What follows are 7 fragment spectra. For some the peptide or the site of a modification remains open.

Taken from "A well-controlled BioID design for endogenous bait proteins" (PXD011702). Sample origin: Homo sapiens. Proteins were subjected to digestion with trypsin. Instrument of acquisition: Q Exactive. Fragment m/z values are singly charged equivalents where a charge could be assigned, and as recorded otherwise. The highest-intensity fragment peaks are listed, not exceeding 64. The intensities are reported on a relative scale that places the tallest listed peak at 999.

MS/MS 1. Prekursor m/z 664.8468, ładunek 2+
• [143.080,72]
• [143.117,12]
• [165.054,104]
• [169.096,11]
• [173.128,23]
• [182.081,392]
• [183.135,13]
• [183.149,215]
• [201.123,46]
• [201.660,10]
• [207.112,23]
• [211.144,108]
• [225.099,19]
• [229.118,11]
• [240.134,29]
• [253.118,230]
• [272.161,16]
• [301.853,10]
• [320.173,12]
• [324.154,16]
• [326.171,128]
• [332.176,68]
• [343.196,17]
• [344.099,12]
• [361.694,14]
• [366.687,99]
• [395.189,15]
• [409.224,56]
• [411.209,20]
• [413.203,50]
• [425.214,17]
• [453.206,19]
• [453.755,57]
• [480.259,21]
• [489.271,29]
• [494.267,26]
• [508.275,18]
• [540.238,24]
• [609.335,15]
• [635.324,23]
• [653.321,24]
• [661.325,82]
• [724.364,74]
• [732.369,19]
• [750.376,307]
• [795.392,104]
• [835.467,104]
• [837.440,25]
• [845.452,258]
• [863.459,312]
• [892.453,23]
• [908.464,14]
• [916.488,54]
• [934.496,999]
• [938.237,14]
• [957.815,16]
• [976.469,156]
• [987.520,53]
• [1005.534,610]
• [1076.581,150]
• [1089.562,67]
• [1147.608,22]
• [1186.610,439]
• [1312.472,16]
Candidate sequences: {"AAPLDSIHSLAAY": 0.99}
Modifications: none | Formula: C60H93N15O19 | Species: Homo sapiens | Neutral mass: 1327.679 Da
Peaks accounted for: 182.081 y1 | 253.118 y2 | 324.154 y3 | 661.325 y6 | 976.469 y9 | 1089.562 y10 | 1186.610 y11 | 143.080 b2 | 240.134 b3 | 892.453 b9 | 1005.534 b10 | 1076.581 b11 | 1147.608 b12 | 987.520 b10-H2O | 494.267 b10-H2O^2 | 272.161 SLA internal | 326.171 PLD internal | 343.196 SLAA internal | 413.203 PLDS internal | 425.214 SIHS internal | 453.206 DSIH internal

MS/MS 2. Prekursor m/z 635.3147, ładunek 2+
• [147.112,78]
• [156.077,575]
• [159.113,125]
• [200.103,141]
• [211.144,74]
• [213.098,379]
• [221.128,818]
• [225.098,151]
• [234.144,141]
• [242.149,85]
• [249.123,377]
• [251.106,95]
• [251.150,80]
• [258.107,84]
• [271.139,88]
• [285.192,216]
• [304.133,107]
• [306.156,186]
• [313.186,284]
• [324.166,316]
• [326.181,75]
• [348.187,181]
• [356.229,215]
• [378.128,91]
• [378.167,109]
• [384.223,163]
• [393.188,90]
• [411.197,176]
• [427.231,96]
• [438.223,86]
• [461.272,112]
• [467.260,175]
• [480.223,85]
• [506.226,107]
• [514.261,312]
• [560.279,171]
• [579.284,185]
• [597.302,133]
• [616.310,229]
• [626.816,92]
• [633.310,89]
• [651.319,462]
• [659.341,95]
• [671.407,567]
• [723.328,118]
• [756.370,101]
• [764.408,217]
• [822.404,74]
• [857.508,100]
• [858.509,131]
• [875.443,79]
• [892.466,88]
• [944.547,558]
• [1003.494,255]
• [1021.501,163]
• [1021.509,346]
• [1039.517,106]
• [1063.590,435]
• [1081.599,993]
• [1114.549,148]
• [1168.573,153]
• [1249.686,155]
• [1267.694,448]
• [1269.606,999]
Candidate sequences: {"TFEQLHSTIGH": 0.99}
Modifications: none | Formula: C56H84N16O18 | Species: Homo sapiens | Neutral mass: 1268.615 Da
Peaks accounted for: 156.077 y1 | 213.098 y2 | 326.181 y3 | 427.231 y4 | 514.261 y5 | 651.319 y6 | 764.408 y7 | 892.466 y8 | 1021.509 y9 | 1168.573 y10 | 249.123 b2 | 378.167 b3 | 506.226 b4 | 756.370 b6 | 1114.549 b10 | 633.310 y6-H2O | 875.443 y8-NH3 | 438.223 y8-NH3^2 | 1003.494 y9-H2O | 1039.517 b9-H2O | 221.128 a2

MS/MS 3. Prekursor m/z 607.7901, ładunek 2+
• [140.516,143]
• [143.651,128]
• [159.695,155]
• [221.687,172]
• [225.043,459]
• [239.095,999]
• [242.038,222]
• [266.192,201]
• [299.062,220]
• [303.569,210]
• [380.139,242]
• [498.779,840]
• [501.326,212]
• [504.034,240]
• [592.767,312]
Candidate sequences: unassigned
Neutral mass: 1213.566 Da

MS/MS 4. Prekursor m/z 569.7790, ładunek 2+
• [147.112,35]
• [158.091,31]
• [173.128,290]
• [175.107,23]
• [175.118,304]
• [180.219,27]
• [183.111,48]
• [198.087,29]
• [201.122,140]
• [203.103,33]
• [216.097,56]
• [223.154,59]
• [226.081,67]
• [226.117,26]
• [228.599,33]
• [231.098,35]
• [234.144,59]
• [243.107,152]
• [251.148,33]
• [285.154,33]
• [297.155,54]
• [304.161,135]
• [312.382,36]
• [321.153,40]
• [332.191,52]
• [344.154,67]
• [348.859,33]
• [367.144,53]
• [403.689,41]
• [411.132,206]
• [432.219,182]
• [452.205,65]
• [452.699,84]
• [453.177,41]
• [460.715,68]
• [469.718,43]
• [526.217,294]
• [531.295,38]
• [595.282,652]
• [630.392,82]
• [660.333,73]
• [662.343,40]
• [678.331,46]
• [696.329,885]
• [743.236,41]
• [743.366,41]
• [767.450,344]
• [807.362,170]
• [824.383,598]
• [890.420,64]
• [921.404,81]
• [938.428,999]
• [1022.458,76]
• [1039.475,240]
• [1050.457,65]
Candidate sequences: {"VTNQTYQER": 0.99}
Modifications: none | Formula: C47H75N15O18 | Species: Homo sapiens | Neutral mass: 1137.543 Da
Peaks accounted for: 175.118 y1 | 304.161 y2 | 432.219 y3 | 595.282 y4 | 696.329 y5 | 824.383 y6 | 938.428 y7 | 469.718 y7^2 | 1039.475 y8 | 201.122 b2 | 158.091 y1-NH3 | 807.362 y6-NH3 | 403.689 y6-H2O^2 | 921.404 y7-NH3 | 460.715 y7-H2O^2 | 1022.458 y8-NH3 | 183.111 b2-H2O | 297.155 b3-H2O | 173.128 a2 | 198.087 TN-H2O internal | 216.097 TN internal | 243.107 NQ internal | 344.154 TNQ internal

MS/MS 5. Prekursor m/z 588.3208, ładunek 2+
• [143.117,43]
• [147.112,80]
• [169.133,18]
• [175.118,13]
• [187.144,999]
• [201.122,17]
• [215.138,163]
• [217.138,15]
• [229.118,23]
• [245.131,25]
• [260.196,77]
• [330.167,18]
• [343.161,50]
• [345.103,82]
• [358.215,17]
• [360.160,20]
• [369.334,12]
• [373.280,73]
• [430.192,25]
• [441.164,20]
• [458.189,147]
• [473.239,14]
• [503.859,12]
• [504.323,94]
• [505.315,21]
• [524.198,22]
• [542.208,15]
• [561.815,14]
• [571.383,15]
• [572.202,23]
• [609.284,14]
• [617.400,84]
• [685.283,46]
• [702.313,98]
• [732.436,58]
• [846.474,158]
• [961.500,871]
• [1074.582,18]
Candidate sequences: {"TLDNDIMLIK": 0.99}
Modifications: none | Formula: C51H90N12O17S | Neutral mass: 1174.627 Da
Peaks accounted for: 147.112 y1 | 260.196 y2 | 373.280 y3 | 504.323 y4 | 617.400 y5 | 732.436 y6 | 846.474 y7 | 961.500 y8 | 1074.582 y9 | 215.138 b2 | 330.167 b3 | 542.208 b5-NH3 | 187.144 a2 | 201.122 LD-CO internal | 217.138 IM-CO internal | 229.118 LD internal | 245.131 IM internal | 343.161 LDN internal | 345.103 DND internal | 358.215 IML internal | 360.160 DIM internal | 458.189 LDND internal | 473.239 DIML internal

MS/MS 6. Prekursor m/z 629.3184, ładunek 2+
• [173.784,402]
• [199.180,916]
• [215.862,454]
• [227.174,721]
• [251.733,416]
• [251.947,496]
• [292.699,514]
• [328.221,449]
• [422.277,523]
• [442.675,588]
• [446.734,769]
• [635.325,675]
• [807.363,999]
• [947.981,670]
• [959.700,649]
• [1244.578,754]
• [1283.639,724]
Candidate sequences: {"LISHMGSVVEW": 0.35, "none of these": 0.65}
Neutral mass: 1256.622 Da
Peaks accounted for: 807.363 y7 | 227.174 b2 | 199.180 a2

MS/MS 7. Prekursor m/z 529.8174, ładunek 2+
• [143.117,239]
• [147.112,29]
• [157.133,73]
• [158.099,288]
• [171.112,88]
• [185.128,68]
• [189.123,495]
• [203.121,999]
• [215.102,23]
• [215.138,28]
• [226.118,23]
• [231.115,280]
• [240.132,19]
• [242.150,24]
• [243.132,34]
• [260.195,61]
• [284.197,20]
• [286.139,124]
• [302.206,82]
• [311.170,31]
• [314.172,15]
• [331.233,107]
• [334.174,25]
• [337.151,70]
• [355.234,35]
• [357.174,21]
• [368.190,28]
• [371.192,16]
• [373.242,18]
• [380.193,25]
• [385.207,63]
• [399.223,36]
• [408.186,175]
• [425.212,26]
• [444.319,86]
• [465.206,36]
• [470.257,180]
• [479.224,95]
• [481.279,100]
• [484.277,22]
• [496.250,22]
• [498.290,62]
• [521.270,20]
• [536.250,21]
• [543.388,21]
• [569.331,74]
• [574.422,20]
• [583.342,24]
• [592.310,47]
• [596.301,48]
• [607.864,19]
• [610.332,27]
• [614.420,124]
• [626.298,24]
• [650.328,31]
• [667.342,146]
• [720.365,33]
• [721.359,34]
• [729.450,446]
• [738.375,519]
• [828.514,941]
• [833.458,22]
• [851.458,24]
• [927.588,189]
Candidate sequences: {"MVVDAVLAIK": 0.99}
Modifications: none | Formula: C48H87N11O13S | Species: Homo sapiens | Neutral mass: 1057.620 Da
Peaks accounted for: 147.112 y1 | 260.195 y2 | 331.233 y3 | 444.319 y4 | 543.388 y5 | 614.420 y6 | 729.450 y7 | 828.514 y8 | 927.588 y9 | 231.115 b2 | 203.121 a2 | 143.117 AV-CO internal | 157.133 LA-CO internal | 171.112 AV internal | 185.128 LA internal | 215.102 VD internal | 284.197 AVL internal | 286.139 VDA internal | 314.172 VVD internal | 355.234 AVLA internal | 385.207 VVDA internal | 399.223 DAVL internal